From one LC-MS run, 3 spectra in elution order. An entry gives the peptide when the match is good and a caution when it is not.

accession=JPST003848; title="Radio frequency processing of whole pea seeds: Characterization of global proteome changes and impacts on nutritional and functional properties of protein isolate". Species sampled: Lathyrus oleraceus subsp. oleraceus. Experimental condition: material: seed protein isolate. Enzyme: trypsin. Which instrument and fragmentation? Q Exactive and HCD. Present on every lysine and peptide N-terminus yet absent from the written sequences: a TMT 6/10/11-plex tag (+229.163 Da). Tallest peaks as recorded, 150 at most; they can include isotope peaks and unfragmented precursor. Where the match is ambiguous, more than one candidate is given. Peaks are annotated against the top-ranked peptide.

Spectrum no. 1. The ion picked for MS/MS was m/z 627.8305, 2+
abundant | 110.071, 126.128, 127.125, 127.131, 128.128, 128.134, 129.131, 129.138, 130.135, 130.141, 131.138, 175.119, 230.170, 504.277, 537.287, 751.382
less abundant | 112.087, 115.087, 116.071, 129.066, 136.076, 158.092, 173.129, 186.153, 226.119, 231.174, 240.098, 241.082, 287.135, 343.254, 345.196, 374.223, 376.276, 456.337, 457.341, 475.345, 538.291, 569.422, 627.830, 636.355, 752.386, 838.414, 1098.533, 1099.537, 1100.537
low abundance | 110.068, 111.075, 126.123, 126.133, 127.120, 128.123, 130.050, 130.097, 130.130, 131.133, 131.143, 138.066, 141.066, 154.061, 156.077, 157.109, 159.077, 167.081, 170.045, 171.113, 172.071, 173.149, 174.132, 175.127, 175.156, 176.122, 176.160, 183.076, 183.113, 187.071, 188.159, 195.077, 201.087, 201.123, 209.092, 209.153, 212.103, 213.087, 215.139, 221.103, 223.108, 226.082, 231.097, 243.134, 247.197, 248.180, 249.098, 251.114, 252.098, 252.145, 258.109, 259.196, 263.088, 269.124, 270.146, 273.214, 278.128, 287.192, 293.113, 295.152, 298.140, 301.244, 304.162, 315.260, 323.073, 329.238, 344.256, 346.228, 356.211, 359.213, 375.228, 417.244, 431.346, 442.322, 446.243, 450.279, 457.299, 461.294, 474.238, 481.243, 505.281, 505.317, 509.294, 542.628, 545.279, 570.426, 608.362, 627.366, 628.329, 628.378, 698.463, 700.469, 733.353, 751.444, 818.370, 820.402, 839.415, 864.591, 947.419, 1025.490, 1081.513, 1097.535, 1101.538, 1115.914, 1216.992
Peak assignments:
mz,ion
175.119,y1+
304.162,y2+
417.244,y3+
504.277,y4+
287.192,b1+
374.223,b2+
537.287,b3+
636.355,b4+
751.382,b5+
838.414,b6+
157.109,y1-H2O+
158.092,y1-NH3+
287.135,y2-NH3+
356.211,b2-H2O+
820.402,b6-H2O+
259.196,a1+
346.228,a2+
509.294,a3+
608.362,a4+
627.830,p++
112.087,Imm-R-NH3
136.076,Imm-Y
230.170,intact tag
126.123,reporter ion
126.128,reporter ion
126.133,reporter ion
127.120,reporter ion
127.125,reporter ion
127.131,reporter ion
128.123,reporter ion
128.128,reporter ion
128.134,reporter ion
129.131,reporter ion
129.138,reporter ion
130.130,reporter ion
130.135,reporter ion
130.141,reporter ion
131.133,reporter ion
131.138,reporter ion
131.143,reporter ion
176.122,y1+ isotope
231.174,intact tag isotope
375.228,b2+ isotope
505.281,y4+ isotope
538.291,b3+ isotope
628.329,p++ isotope
752.386,b5+ isotope
839.415,b6+ isotope
Interpretation: GSYVDSLER, 98%
Elemental formula: C51[13C]4H88N13[15N]O19; Calculated mass: 1253.6455 Da; Precursor error: +0.8 ppm; Matched intensity: 70%; Bonds covered: 8 of 8; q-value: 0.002

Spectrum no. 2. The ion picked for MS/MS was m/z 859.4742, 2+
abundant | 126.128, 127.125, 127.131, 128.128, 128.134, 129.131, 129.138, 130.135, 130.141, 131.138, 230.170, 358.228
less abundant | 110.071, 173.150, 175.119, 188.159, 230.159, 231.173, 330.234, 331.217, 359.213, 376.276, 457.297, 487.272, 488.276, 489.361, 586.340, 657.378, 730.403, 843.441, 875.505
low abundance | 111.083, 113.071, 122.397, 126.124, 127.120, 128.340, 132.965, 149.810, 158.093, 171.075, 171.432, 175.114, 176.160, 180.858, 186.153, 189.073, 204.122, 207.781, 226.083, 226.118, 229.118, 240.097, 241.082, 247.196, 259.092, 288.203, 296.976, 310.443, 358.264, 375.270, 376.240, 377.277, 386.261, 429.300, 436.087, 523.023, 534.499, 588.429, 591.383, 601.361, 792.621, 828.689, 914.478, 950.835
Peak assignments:
mz,ion
376.276,y1+
489.361,y2+
875.505,y6+
358.228,b1+
457.297,b2+
586.340,b3+
657.378,b4+
843.441,b6+
914.478,b7+
358.264,y1-H2O+
330.234,a1+
429.300,a2+
230.170,intact tag
126.124,reporter ion
126.128,reporter ion
127.120,reporter ion
127.125,reporter ion
127.131,reporter ion
128.128,reporter ion
128.134,reporter ion
129.131,reporter ion
129.138,reporter ion
130.135,reporter ion
130.141,reporter ion
131.138,reporter ion
231.173,intact tag isotope
377.277,y1+ isotope
Interpretation: QVEAADAAEDIK, 95%
Elemental formula: C68[13C]8H126N16[15N]2O26; Calculated mass: 1716.9300 Da; Precursor error: +2.3 ppm; Matched intensity: 74%; Bonds covered: 8 of 11; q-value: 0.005

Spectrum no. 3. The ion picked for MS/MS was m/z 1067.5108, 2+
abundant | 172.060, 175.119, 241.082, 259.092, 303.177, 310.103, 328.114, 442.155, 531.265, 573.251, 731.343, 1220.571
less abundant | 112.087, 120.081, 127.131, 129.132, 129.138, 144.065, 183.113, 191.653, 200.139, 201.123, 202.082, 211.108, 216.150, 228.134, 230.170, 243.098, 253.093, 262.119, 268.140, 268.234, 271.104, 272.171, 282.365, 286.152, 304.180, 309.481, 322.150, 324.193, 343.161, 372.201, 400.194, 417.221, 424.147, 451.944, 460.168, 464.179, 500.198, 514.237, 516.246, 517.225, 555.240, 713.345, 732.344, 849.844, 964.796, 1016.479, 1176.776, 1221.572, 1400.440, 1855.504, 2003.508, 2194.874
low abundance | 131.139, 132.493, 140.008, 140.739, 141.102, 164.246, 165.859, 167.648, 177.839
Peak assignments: none
Interpretation: unassigned